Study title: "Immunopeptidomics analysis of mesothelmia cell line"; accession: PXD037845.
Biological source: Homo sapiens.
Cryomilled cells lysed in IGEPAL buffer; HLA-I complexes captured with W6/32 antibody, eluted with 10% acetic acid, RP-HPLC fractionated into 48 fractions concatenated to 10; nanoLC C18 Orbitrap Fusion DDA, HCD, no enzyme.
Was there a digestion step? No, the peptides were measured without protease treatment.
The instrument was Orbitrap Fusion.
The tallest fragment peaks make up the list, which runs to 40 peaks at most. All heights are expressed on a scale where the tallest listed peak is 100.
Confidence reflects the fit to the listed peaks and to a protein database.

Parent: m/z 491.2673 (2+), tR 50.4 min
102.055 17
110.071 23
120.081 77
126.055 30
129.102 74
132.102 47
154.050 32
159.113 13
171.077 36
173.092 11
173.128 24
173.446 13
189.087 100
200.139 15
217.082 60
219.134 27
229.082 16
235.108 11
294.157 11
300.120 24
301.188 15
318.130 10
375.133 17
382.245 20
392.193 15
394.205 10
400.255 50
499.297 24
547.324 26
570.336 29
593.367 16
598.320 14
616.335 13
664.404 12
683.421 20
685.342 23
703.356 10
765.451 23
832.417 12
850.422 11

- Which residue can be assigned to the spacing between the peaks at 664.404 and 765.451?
  The distance between the peaks is 101.047, which fits the residue mass of threonine (T), 101.048.

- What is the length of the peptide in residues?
  Length: 9 residues.

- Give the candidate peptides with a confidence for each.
  1) SETAKVFSI: confident, 99%

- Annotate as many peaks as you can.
  a2 (189.087), immonium F (120.081), b2 (217.082), int(TAKV) (400.255), y1 (132.102), y2 (219.134), b3-H2O (300.120), y7 (765.451), immonium E (102.055), y5 (593.367), int(AK) (200.139), int(TAK) (301.188), b6-H2O (598.320), b6 (616.335), b8-H2O (832.417), y6 (664.404), int(TA) (173.092), int(FS) (235.108), b3 (318.130)

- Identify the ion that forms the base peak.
  The peak at m/z 189.087 is the ion a2, which here means the first 2 residues (SE), charge 1+, minus CO.

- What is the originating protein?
  Integrin alpha-2 (ITGA2, P17301), residues 775 to 783.